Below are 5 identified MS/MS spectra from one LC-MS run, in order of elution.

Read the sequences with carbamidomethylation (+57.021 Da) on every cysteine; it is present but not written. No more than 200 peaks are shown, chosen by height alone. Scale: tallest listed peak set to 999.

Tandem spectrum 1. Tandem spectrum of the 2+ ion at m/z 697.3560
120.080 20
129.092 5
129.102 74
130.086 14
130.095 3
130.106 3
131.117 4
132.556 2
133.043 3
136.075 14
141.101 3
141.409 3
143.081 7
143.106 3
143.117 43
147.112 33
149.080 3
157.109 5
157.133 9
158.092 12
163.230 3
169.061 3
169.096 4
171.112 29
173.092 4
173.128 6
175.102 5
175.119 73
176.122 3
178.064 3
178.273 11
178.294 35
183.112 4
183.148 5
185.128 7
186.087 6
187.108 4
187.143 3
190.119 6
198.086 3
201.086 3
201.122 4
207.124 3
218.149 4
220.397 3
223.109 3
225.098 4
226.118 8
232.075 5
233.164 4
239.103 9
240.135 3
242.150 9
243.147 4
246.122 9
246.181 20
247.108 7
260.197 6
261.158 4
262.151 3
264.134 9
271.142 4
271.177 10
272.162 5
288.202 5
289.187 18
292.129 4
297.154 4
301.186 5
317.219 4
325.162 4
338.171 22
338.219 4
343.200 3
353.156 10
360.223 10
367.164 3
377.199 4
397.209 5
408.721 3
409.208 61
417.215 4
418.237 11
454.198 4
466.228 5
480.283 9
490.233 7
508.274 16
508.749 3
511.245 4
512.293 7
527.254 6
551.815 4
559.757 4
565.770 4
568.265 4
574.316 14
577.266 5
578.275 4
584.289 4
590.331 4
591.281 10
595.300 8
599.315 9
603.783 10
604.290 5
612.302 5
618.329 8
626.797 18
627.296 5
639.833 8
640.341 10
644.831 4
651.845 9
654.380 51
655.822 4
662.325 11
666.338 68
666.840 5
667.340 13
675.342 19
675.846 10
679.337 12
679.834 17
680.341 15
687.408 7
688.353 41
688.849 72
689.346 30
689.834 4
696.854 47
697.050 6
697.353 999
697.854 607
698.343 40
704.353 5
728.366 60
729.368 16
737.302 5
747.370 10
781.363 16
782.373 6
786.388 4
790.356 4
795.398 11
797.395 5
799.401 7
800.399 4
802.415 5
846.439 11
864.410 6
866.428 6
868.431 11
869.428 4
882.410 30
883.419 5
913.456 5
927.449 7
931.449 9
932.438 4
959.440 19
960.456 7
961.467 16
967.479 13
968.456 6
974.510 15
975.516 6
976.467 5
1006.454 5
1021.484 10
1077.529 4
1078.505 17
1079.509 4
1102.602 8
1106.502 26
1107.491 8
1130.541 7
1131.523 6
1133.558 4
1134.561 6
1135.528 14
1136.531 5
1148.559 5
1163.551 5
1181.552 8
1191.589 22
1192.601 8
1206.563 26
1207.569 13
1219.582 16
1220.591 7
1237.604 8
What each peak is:
  175.119 y1 +R
  288.202 y2 +I
  595.300 y4 +CF
  666.338 y5 +A
  781.363 y6 +D
  882.410 y7 +T
  612.302 y10(2+) +ANR
  171.112 b2 +AV
  242.150 b3 +A
  512.293 b5 +NR
  728.366 b7 +TD
  799.401 b8 +A
  959.440 b9 +C
  1106.502 b10 +F
  1219.582 b11 +I
  157.109 y1-H2O
  158.092 y1-NH3
  271.177 y2-NH3
  864.410 y7-H2O
  1021.484 y8-NH3
  511.245 y8-NH3(2+)
  1135.528 y9-NH3
  568.265 y9-NH3(2+)
  1206.563 y10-NH3
  603.783 y10-NH3(2+)
  143.117 a2
  1078.505 a10
  1191.589 a11
  688.353 p-H2O(2+)
  697.353 p(2+)
  186.087 int. AN
  232.075 int. AC
  233.164 int. FI-CO
  261.158 int. FI
  120.080 F immonium
  133.043 C(cam) immonium
  176.122 y1 13C
  604.290 y10-NH3(2+) 13C
  667.340 y5 13C
  697.854 p(2+) 13C
  729.368 b7 13C
  782.373 y6 13C
  800.399 b8 13C
  883.419 y7 13C
  1079.509 a10 13C
  1136.531 y9-NH3 13C
  1192.601 a11 13C
  1207.569 y10-NH3 13C
  1220.591 b11 13C
Ranking: {"AVANRTDACFIR": "99%"}
Molecular formula: C58H96N20O18S
Monoisotopic mass: 1392.6932 Da
Error: +3.0 ppm
Explained intensity: 63%
Backbone bonds with an ion: 9 of 11

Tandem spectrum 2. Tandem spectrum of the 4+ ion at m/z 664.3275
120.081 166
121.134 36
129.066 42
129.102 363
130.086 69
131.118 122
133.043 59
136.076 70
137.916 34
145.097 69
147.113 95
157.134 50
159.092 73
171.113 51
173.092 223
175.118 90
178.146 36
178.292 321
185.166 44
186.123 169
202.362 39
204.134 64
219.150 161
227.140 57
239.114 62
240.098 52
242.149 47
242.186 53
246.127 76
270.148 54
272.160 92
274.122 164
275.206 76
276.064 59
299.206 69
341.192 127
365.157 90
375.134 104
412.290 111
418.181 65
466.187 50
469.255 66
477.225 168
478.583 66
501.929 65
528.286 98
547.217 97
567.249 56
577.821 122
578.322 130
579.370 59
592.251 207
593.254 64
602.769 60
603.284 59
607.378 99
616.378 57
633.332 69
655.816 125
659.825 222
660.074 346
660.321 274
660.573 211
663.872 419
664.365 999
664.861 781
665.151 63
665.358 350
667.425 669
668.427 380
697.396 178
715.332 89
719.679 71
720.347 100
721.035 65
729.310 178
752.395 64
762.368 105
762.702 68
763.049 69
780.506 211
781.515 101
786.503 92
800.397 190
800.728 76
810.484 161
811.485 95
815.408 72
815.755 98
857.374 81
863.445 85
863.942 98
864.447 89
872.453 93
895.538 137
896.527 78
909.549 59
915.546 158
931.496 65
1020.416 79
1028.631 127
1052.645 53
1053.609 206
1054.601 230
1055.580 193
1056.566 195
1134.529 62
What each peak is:
  175.118 y1 +R
  477.225 y4 +AAC
  239.114 y4(2+)
  592.251 y5 +D
  729.310 y6 +H
  365.157 y6(2+)
  857.374 y7 +Q
  1020.416 y8 +Y
  567.249 y9(2+) +L
  602.769 y10(2+) +A
  719.679 y18(3+)
  762.368 y19(3+) +Q
  1134.529 y19-NH3(2+)
  240.098 b2-NH3
  752.395 b13-H2O(2+)
  659.825 p-H2O(4+)
  660.074 p-NH3(4+)
  133.043 C(cam) immonium
  136.076 Y immonium
  593.254 y5 13C
  660.321 p-NH3(4+) 13C
  660.573 p-NH3(4+) 13C2
  762.702 y19(3+) 13C
Ranking: {"QQLQTTRQELSHALYQHDAACR": "90%"}
Molecular formula: C110H176N38O37S
Monoisotopic mass: 2653.2779 Da
Error: +1.1 ppm
Explained intensity: 19%
Backbone bonds with an ion: 10 of 21

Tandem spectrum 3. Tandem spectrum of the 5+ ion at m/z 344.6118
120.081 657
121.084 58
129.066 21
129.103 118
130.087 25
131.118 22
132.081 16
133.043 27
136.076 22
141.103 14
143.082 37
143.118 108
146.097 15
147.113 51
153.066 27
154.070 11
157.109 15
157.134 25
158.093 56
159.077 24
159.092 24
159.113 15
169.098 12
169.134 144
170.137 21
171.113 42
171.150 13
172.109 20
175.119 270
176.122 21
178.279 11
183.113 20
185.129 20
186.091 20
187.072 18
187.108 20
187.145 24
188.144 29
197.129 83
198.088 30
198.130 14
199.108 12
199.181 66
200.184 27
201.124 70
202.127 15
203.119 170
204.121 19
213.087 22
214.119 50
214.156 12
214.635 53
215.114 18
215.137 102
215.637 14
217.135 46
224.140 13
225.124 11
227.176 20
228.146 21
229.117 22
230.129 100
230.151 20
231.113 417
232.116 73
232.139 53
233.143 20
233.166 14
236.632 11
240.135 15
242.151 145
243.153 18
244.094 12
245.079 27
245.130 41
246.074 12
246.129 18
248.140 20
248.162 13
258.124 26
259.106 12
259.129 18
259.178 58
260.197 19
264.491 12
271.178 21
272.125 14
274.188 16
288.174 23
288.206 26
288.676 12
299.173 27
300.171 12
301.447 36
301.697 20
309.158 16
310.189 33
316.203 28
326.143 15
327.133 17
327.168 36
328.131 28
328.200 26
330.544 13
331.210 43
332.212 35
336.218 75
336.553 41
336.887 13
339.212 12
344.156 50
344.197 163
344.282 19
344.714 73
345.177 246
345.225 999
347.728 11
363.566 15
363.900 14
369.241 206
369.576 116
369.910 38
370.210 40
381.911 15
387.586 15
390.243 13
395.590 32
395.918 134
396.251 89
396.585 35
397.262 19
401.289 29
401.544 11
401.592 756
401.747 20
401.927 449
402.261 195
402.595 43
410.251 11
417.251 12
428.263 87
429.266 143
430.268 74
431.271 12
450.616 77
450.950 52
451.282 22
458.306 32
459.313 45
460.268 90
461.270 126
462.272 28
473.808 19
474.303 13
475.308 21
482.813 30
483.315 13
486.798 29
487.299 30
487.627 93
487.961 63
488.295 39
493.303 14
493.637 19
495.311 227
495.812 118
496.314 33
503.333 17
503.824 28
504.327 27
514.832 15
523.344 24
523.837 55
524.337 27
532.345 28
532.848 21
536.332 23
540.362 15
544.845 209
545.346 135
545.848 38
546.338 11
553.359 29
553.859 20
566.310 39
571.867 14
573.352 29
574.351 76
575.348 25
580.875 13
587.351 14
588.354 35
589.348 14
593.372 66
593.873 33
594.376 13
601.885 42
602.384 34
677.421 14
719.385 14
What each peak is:
  175.119 y1 +R
  288.206 y2 +L
  401.289 y3 +L
  347.728 y5(2+) +HR
  397.262 y6(2+) +V
  475.308 y7(2+) +R
  503.824 y8(2+) +G
  336.218 y8(3+)
  553.359 y9(2+) +V
  369.241 y9(3+)
  601.885 y10(2+) +P
  401.592 y10(3+)
  450.616 y11(3+) +F
  493.303 y12(3+) +Q
  129.066 b2 +AG
  242.151 b3 +L
  370.210 b4 +Q
  157.109 y1-H2O
  158.093 y1-NH3
  271.178 y2-NH3
  540.362 y4-NH3
  677.421 y5-NH3
  339.212 y5-NH3(2+)
  495.311 y8-NH3(2+)
  544.845 y9-NH3(2+)
  593.372 y10-NH3(2+)
  224.140 b3-H2O
  214.156 a3
  143.118 int. GL-CO
  169.134 int. PV-CO
  171.113 int. GL
  197.129 int. PV
  199.181 int. LL-CO
  217.135 int. FP-CO
  227.176 int. LL
  245.130 int. FP
  299.173 int. GLQ
  344.197 int. FPV
  410.251 int. PVGR
  120.081 F immonium
  121.084 F immonium 13C
  170.137 int. PV-CO 13C
  176.122 y1 13C
  198.130 int. PV 13C
  243.153 b3 13C
  336.553 y8(3+) 13C
  336.887 y8(3+) 13C2
  369.576 y9(3+) 13C
  369.910 y9(3+) 13C2
  401.927 y10(3+) 13C
  402.261 y10(3+) 13C2
  402.595 y10(3+) 13C3
  450.950 y11(3+) 13C
  451.282 y11(3+) 13C2
  493.637 y12(3+) 13C
  495.812 y8-NH3(2+) 13C
  496.314 y8-NH3(2+) 13C2
  504.327 y8(2+) 13C
  545.346 y9-NH3(2+) 13C
  545.848 y9-NH3(2+) 13C2
  553.859 y9(2+) 13C
  593.873 y10-NH3(2+) 13C
  594.376 y10-NH3(2+) 13C2
  602.384 y10(2+) 13C
Ranking: {"AGLQFPVGRVHRLLR": "99%"}
Molecular formula: C78H131N27O17
Monoisotopic mass: 1718.0216 Da
Error: +0.6 ppm
Explained intensity: 48%
Backbone bonds with an ion: 12 of 14

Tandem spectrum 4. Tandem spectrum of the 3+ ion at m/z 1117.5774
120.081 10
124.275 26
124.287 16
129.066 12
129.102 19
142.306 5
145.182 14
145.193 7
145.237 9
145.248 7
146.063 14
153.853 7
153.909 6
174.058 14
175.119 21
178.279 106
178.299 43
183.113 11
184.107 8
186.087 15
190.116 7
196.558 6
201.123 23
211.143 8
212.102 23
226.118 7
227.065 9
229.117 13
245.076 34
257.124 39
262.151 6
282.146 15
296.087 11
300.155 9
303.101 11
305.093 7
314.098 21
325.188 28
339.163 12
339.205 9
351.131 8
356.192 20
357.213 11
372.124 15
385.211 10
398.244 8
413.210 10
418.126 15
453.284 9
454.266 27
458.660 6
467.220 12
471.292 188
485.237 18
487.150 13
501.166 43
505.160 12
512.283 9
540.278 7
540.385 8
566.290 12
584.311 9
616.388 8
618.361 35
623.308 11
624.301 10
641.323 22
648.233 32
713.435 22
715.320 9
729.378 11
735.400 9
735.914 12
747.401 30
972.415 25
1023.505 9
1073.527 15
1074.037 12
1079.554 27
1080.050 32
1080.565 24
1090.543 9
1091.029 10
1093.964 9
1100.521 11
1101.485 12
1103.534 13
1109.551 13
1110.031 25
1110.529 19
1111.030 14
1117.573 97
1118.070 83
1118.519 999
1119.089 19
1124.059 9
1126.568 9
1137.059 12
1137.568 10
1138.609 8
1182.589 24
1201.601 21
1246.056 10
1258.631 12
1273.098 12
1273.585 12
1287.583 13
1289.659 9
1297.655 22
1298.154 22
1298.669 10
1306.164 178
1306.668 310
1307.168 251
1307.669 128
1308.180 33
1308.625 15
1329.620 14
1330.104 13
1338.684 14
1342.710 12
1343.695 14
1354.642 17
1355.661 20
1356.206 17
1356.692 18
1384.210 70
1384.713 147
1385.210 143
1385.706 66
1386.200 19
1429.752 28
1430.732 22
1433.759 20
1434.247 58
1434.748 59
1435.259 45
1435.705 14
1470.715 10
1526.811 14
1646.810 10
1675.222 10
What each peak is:
  175.119 y1 +R
  262.151 y2 +S
  713.435 y7
  357.213 y7(2+)
  1342.710 y13
  1429.752 y14 +S
  1079.554 y20(2+)
  1137.059 y21(2+) +D
  1306.164 y24(2+) +PLQ
  1384.210 y26(2+) +GV
  1433.759 y27(2+) +V
  229.117 b2 +EV
  300.155 b3 +A
  485.237 b5 +GQ
  584.311 b6 +V
  641.323 b7 +G
  1297.655 y24-NH3(2+)
  282.146 b3-H2O
  339.163 b4-H2O
  467.220 b5-H2O
  566.290 b6-H2O
  623.308 b7-H2O
  624.301 b7-NH3
  1289.659 b13-NH3
  201.123 a2
  1117.573 p(3+)
  257.124 int. AGQ
  339.205 int. PLQ
  356.192 int. VAGQ
  1080.050 y20(2+) 13C
  1137.568 y21(2+) 13C
  1298.154 y24-NH3(2+) 13C
  1306.668 y24(2+) 13C
  1307.168 y24(2+) 13C2
  1307.669 y24(2+) 13C3
  1384.713 y26(2+) 13C
  1385.210 y26(2+) 13C2
  1385.706 y26(2+) 13C3
Ranking: {"EVAGQVGVPLQDLMVRNDSPCGTTIGPILASR": "90%"}
Molecular formula: C142H240N42O47S2
Monoisotopic mass: 3349.7122 Da
Error: -0.6 ppm
Explained intensity: 39%
Backbone bonds with an ion: 13 of 31

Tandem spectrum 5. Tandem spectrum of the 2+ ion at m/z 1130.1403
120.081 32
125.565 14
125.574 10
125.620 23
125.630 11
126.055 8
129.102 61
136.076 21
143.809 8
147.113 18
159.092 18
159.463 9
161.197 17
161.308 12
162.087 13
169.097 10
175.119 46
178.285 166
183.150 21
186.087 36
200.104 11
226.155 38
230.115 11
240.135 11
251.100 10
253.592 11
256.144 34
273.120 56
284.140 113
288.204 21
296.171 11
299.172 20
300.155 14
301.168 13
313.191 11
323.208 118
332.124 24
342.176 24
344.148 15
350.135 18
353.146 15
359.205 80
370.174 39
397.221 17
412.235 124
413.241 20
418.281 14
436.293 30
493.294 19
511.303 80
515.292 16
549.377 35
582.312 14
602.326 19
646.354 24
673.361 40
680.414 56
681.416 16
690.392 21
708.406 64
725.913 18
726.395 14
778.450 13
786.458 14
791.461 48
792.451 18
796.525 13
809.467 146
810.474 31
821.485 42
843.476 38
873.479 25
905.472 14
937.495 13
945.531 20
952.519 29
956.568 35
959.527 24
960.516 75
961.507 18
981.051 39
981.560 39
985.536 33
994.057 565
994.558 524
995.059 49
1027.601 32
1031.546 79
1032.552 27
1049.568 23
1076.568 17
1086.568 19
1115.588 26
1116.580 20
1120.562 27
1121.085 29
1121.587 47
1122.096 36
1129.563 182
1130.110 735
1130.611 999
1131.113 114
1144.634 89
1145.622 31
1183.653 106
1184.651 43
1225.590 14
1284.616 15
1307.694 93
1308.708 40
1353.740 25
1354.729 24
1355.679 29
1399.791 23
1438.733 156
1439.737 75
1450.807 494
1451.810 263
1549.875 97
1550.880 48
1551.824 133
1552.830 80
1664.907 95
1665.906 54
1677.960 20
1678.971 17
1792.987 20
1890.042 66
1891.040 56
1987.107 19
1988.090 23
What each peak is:
  175.119 y1 +R
  288.204 y2 +L
  985.536 y8
  1183.653 y10 +PT
  1353.740 y12 +GL
  1450.807 y13 +P
  725.913 y13(2+)
  1549.875 y14 +V
  1677.960 y15 +K
  981.051 y17(2+) +PW
  186.087 b2 +AN
  299.172 b3 +I
  582.312 b5 +PW
  809.467 b7 +KV
  515.292 y4-NH3
  791.461 b7-H2O
  792.451 b7-NH3
  945.531 b9-H2O
  397.221 int. IPW
  412.235 int. PWK
  511.303 int. PWKV
  159.092 W immonium
  413.241 int. PWK 13C
  810.474 b7 13C
  981.560 y17(2+) 13C
  1184.651 y10 13C
  1451.810 y13 13C
  1550.880 y14 13C
  1678.971 y15 13C
Ranking: {"ANIPWKVPGLPTPIENMILR": "99%"}
Molecular formula: C105H171N27O26S
Monoisotopic mass: 2258.2609 Da
Error: +2.3 ppm
Explained intensity: 23%
Backbone bonds with an ion: 10 of 19

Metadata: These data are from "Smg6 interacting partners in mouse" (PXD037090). The sample was sourced from Mus musculus. The study asks how the NMD endonuclease SMG6 acts in male germ cells and whether it links to the chromatoid body and the piRNA pathway. Testis lysates from adult mice were immunoprecipitated with anti-SMG6, anti-SMG7 or rabbit IgG control, and the bound proteins were identified by mass spectrometry. Adult mouse testis lysate in nondenaturing buffer; IP with anti-SMG6, anti-SMG7 or rabbit IgG on Dynabeads Protein G; washed; nanoLC (C18, 30 min gradient) Orbitrap MS with HCD data-dependent acquisition. Recorded for this sample: material: chromatoid body from testis; genotype: control (Smg6 floxed, Ngn3-Cre negative); extract: DDX4 immunoprecipitation (chromatoid body isolation). Proteins were cut into peptides with trypsin. The mass spectrometer used was LTQ Orbitrap Elite, with HCD as the fragmentation method.